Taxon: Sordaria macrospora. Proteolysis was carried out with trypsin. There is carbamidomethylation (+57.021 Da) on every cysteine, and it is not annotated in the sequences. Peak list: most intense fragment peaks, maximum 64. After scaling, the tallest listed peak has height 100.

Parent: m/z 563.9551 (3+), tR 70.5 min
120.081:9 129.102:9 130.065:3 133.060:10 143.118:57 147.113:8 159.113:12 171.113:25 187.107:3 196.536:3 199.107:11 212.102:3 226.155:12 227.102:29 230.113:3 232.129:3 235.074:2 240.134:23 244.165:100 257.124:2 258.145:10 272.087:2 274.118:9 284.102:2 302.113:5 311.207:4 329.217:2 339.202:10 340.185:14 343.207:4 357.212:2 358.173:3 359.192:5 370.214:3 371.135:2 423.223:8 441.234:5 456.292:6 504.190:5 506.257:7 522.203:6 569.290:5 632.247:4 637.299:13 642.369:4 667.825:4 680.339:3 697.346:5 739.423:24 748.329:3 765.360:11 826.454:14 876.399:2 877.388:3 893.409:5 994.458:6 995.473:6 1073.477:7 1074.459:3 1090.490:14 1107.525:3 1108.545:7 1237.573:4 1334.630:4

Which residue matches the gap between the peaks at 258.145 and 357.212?
Between the peaks lies a gap of 99.067, matching valine (V), for which the residue mass is 99.068.

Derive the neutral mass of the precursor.
In daltons, 1688.843, from (m/z − 1.00728) × 3.

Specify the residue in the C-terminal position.
Lysine, K.

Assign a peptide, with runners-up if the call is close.
AVSVPELTQQMFDPK
Conf.: confident

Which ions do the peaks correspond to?
y1 = 147.113; y2 = 244.165; y3 = 359.192; y4 = 506.257; y5 = 637.299; y6 = 765.360; y7 = 893.409; y8 = 994.458; b2 = 171.113; b3 = 258.145; b4 = 357.212; y1-H2O = 129.102; y2-H2O = 226.155; y6-NH3 = 748.329; b3-H2O = 240.134; b4-H2O = 339.202; a2 = 143.118; a4 = 329.217; VS-CO internal = 159.113; VS internal = 187.107; PE-CO internal = 199.107; TQ-H2O internal = 212.102; PE internal = 227.102; TQ internal = 230.113; QQ internal = 257.124; PEL internal = 340.185; TQQ internal = 358.173; PELT internal = 441.234; QMFD internal = 522.203; PELTQ internal = 569.290; PELTQQ internal = 697.346; immonium F = 120.081
Apparently also in the isolation window: DWSPWLAPR, 2+, precursor 564.29. Ions: b2 = 302.113; y3 = 343.207; y4 = 456.292; y5 = 642.369; y6 = 739.423; y7 = 826.454